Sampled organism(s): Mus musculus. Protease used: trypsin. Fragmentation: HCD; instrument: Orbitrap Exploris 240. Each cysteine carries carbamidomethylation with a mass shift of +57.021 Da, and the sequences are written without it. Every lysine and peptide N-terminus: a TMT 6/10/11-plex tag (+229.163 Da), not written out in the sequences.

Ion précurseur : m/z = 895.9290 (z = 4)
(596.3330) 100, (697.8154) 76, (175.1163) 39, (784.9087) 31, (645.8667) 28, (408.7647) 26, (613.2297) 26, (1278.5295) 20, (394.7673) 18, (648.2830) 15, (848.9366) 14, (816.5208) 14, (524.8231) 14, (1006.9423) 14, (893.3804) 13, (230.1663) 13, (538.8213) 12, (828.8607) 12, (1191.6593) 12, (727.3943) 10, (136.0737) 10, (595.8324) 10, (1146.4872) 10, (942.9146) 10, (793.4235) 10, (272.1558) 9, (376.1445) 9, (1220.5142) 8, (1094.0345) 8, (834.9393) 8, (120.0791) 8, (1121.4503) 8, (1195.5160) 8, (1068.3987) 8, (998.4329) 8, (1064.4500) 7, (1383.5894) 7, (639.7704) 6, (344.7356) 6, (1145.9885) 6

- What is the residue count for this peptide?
  The peptide has 26 residues.

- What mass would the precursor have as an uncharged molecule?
  Applying (m/z − 1.00728) × 4 yields 3579.687 Da.

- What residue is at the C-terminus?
  Arginine, symbol R.

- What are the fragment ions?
  596.3330	b6^2
697.8154	y12^2
175.1163	y1
784.9087	b9^2
645.8667	b7^2
408.7647	b3^2
613.2297	y4
1278.5295	y11-NH3
648.2830	y11^2
848.9366	b10^2
816.5208	b3
1006.9423	y17^2
893.3804	y15^2
230.1663	cleaved tag
538.8213	b5^2
828.8607	y14^2
1191.6593	b6
727.3943	b8^2
136.0737	imm. Y
1146.4872	y19^2 13C
942.9146	y16^2
376.1445	PYD internal
1094.0345	b14^2
120.0791	imm. F
1195.5160	y20^2
1068.3987	y9-NH3
998.4329	y17-NH3^2
1064.4500	y18^2
639.7704	y11-NH3^2
344.7356	b2^2
1145.9885	y19^2

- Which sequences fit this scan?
  KTQPYDVYDQVEFDVPIGSRGDCYDR
Estimated confidence: 0.99

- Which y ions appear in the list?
  y1, y4, y11, y12, y14, y15, y16, y17, y18, y19 and y20.

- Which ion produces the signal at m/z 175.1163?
  m/z 175.1163 is y1: the last residue (R), charge 1+.

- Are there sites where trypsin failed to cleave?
  2 skipped, after K1 and R20.

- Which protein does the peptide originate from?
  NADH dehydrogenase [ubiquinone] iron-sulfur protein 2, mitochondrial (Ndufs2, Q91WD5), residues 304 to 329.